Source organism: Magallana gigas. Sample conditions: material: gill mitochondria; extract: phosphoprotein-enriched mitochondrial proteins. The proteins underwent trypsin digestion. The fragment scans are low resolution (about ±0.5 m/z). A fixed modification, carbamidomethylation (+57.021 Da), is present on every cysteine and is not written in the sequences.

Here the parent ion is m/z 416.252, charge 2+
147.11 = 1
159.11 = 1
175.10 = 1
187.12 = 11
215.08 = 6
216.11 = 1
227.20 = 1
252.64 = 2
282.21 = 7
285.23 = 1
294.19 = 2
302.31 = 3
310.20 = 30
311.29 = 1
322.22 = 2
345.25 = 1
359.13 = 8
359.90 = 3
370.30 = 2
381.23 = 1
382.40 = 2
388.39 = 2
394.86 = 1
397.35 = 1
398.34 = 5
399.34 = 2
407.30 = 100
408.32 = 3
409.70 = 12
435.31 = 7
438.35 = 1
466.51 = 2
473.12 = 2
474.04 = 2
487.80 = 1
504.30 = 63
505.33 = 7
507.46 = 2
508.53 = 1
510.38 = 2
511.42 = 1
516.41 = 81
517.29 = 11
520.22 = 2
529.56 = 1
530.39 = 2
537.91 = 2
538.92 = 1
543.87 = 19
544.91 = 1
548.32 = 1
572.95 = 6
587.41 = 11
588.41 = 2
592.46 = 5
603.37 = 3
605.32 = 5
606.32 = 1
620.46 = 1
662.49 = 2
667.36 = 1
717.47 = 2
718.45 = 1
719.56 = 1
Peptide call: EVVPLFK (prob. 0.95)
Modified residues: none; Elemental formula: C41H66N8O10; Bond coverage: 2 of 6; Residues the ladder does not order: E1-V2, P4-K7
Ions assigned: y4 at 504.30, y5 at 603.37, y5²⁺ at 302.31, b3-H2O at 310.20, b5-H2O at 520.22, y4 M+1 at 505.33